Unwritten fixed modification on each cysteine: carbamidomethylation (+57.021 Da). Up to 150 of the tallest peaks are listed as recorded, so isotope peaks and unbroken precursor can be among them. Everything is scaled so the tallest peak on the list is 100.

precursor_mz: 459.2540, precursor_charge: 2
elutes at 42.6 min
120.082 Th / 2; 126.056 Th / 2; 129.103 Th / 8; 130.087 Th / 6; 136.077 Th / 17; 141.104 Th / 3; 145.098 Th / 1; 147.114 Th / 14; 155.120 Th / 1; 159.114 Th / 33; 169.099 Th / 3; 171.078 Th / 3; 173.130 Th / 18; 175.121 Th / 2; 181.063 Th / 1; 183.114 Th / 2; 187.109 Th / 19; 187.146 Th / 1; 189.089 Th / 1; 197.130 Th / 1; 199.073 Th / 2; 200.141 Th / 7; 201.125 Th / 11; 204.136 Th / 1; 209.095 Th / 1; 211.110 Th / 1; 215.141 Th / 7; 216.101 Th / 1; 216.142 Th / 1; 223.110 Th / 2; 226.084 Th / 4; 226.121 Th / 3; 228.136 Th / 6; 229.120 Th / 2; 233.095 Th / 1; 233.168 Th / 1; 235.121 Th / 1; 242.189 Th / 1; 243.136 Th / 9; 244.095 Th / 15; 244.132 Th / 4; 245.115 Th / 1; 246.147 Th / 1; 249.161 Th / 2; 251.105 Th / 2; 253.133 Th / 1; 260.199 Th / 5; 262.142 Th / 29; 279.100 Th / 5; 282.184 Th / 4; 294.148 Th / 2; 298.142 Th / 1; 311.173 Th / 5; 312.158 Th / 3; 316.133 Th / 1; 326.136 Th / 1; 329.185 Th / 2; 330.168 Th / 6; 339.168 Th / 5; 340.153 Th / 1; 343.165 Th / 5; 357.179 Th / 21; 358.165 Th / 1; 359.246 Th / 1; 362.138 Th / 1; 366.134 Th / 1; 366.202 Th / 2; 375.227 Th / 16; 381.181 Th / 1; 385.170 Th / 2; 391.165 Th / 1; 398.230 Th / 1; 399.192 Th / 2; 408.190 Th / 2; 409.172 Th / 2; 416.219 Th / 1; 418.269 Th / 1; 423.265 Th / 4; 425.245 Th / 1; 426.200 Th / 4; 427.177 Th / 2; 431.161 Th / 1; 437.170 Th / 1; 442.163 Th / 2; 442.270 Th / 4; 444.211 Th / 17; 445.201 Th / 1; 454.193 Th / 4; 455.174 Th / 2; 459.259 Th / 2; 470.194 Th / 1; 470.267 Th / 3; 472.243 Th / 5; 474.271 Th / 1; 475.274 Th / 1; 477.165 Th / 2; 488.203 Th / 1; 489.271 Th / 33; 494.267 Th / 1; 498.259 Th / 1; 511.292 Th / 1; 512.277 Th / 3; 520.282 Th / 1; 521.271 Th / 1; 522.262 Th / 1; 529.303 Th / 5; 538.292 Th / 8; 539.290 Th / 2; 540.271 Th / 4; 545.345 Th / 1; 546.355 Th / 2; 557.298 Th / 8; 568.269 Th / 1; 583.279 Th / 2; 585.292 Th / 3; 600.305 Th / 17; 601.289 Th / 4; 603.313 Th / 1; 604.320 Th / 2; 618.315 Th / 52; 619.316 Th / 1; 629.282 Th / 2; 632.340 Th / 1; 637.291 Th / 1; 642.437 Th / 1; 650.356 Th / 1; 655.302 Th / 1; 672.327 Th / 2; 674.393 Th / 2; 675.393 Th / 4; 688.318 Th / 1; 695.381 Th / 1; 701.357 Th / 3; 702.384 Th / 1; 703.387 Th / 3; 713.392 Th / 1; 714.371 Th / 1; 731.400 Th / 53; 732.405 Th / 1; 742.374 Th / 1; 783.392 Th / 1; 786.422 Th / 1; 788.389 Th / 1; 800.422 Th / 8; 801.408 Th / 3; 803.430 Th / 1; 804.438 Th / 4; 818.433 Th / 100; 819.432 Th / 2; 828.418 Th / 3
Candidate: VSIENIDK
Estimated probability: 99%
Could also be: nothing close
Elemental formula: C39H68N10O15
Share of listed intensity explained: 73%
Cleavages seen: 7 of 7
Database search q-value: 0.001
Stretches of unproven order: none
Fragment matches:
ion	m/z
y1-H2O	129.103
y1-NH3	130.087
y1	147.114
a2	159.114
b2-H2O	169.099
internal SI-CO	173.130
internal SI-H2O	183.114
b2	187.109
internal NI-CO	200.141
internal SI	201.125
internal IE-CO	215.141
internal EN-CO	216.101
internal IE-CO iso1	216.142
internal EN-H2O	226.084
internal NI	228.136
internal ID	229.120
internal IE	243.136
internal EN	244.095
y2-H2O	244.132
y2-NH3	245.115
y2	262.142
b3-H2O	282.184
internal SIE-H2O	312.158
internal SIE	330.168
internal IEN-H2O	339.168
internal NID	343.165
internal IEN	357.179
y6++	366.202
y3	375.227
internal SIEN	444.211
internal IENI	470.267
y4-NH3	472.243
y4	489.271
y5-H2O	600.305
y5-NH3	601.289
y5	618.315
y5 iso1	619.316
y6-H2O	713.392
y6-NH3	714.371
y6	731.400
y6 iso1	732.405
y7-H2O	800.422
y7-NH3	801.408
y7	818.433
y7 iso1	819.432

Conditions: Proteolytic enzyme: trypsin. Fragment spectra were generated by HCD and measured on Orbitrap Fusion Lumos.